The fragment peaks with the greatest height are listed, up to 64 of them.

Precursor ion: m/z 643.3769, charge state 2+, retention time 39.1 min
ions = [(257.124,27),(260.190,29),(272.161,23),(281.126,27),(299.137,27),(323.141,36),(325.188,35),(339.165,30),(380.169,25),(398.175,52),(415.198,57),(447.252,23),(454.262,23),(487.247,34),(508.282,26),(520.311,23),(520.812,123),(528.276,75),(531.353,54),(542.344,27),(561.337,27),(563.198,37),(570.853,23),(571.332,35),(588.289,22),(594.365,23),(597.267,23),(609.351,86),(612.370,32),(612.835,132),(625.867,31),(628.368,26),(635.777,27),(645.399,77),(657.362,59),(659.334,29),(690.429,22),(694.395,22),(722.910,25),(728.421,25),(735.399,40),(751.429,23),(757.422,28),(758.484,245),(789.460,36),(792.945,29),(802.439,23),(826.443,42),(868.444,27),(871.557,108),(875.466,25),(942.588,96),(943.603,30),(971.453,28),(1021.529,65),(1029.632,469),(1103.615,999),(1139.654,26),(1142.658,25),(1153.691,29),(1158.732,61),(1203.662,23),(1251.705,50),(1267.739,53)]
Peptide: [Carbamidomethyl]-AQSALLNASILK
Confidence: 70%
Other possibilities: none
Measured neutral mass: 1284.739 Da
Peak labels:
1029.63 → y10
758.48 → y7
871.56 → y8
942.59 → y9
645.40 → y6
528.28 → b5
415.20 → b4
531.35 → y5
398.18 → b4-NH3
826.44 → b8
257.12 → b2
1139.65 → b11
628.37 → y6-NH3
272.16 → int SAL

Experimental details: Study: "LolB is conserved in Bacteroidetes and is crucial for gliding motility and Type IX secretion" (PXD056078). This one is from Flavobacterium johnsoniae. Digestion was done with trypsin. Run on timsTOF Pro.